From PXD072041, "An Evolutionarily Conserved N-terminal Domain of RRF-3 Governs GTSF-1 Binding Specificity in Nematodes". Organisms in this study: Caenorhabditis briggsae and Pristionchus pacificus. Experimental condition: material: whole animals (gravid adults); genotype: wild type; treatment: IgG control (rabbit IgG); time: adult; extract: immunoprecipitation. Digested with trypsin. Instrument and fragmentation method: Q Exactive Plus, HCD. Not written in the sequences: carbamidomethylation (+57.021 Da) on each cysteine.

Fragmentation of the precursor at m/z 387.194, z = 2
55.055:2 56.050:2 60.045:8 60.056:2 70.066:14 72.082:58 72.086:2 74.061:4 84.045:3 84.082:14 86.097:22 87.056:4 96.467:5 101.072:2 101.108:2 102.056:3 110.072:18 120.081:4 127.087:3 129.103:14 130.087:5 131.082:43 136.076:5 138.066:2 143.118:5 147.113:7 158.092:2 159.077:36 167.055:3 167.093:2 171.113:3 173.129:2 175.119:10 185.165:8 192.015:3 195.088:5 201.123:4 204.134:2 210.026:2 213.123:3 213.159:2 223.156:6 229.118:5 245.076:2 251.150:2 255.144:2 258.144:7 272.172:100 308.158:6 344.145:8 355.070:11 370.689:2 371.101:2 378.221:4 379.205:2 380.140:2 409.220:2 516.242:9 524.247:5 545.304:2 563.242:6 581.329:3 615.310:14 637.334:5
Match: SAVEDPR (confidence 65%); alternatively another sequence or form (confidence 35%)
Observed mass: 772.373 Da
Ions assigned: 175.119 (y1) | 272.172 (y2) | 516.242 (y4) | 615.310 (y5) | 308.158 (y5(2+)) | 159.077 (b2) | 258.144 (b3) | 158.092 (y1-NH3) | 255.144 (y2-NH3) | 60.045 (a1) | 131.082 (a2) | 143.118 (internal-AV-CO) | 171.113 (internal-AV) | 201.123 (internal-VE-CO) | 229.118 (internal-VE) | 245.076 (internal-ED) | 344.145 (internal-VED) | 70.066 (imm. P) | 72.082 (imm. V) | 84.045 (imm. E-H2O) | 102.056 (imm. E)